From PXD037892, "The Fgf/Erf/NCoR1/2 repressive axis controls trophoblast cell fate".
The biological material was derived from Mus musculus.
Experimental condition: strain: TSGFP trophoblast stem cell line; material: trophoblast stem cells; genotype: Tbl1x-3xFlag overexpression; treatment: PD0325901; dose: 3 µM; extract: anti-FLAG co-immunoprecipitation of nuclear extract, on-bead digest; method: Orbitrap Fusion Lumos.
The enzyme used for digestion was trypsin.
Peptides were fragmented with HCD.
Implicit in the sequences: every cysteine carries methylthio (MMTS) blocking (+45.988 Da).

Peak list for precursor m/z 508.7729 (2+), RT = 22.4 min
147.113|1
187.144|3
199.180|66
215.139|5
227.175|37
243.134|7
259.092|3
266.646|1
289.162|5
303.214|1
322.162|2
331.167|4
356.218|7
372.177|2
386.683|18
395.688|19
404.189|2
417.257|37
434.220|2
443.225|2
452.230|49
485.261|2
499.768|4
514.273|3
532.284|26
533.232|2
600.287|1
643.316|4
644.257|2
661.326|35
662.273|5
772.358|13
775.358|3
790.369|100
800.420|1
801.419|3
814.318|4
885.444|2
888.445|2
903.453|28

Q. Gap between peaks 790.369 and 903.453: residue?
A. The gap amounts to 113.084; the matching residue is leucine or isoleucine (L/I) at residue mass 113.084.

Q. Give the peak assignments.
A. 147.113 is y1 | 303.214 is y2 | 417.257 is y3 | 532.284 is y4 | 266.646 is y4++ | 661.326 is y5 | 331.167 is y5++ | 790.369 is y6 | 395.688 is y6++ | 903.453 is y7 | 452.230 is y7++ | 227.175 is b2 | 356.218 is b3 | 485.261 is b4 | 600.287 is b5 | 514.273 is y4-H2O | 643.316 is y5-H2O | 322.162 is y5-H2O++ | 772.358 is y6-H2O | 386.683 is y6-H2O++ | 885.444 is y7-H2O | 443.225 is y7-H2O++ | 199.180 is a2 | 499.768 is p-H2O++ | 215.139 is int. LE-CO | 243.134 is int. LE | 259.092 is int. EE | 372.177 is int. LEE

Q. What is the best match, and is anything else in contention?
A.
  ILEEN(deam)NRK - 0.99

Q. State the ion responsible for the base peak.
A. The peak at m/z 790.369 is the ion y6, which here means the last 6 residues (EENNRK), charge 1+.